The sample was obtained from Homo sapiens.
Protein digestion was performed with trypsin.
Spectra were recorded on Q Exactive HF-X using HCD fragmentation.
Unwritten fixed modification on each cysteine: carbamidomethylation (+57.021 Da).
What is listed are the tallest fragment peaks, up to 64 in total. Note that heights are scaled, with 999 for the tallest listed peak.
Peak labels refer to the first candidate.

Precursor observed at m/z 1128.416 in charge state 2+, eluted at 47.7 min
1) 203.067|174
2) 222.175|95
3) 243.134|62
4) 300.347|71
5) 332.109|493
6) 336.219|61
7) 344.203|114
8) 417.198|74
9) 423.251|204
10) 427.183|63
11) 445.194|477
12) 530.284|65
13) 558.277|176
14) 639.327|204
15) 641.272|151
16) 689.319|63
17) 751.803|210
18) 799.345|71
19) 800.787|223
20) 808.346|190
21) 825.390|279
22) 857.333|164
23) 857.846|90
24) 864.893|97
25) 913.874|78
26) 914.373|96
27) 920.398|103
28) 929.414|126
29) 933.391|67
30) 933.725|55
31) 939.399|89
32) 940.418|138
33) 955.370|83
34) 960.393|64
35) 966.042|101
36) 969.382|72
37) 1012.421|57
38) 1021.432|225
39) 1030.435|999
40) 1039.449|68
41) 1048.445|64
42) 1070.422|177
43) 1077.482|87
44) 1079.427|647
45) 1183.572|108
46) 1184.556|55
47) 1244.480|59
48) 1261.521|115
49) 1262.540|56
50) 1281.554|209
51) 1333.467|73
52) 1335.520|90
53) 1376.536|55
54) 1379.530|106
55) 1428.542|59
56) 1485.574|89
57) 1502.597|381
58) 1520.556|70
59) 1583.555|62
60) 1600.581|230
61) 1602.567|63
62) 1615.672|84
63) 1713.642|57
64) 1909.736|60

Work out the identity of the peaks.
222.175,y2 +AK(+4)
336.219,y3 +N
423.251,y4 +S
639.327,y6 +SE
825.390,y8 +GE
940.418,y9 +D
1077.482,y10 +H
1244.480,y11 +S(ph)
203.067,b2 +SD
332.109,b3 +E
445.194,b4 +L
558.277,b5 +L
1261.521,y12-H3PO4
1600.581,y15-H3PO4
800.787,y15-H3PO4++
1713.642,y16-H3PO4
857.333,y16-H3PO4++
913.874,y17-H3PO4++
427.183,b4-H2O
799.345,b8-H3PO4
914.373,b9-H3PO4
1333.467,b12-H3PO4
417.198,a4
530.284,a5
1079.427,prec-H3PO4++
243.134,int(EL)

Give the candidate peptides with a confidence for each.
  SDELLGS(ph)DDS(ph)HDGESESNAK(+4) 99%

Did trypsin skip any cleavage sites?
Count: 0.

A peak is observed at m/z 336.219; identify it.
For m/z 336.219, the assignment is y3: the last 3 residues (NAK), charge 1+.

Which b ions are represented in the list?
b2, b3, b4 and b5.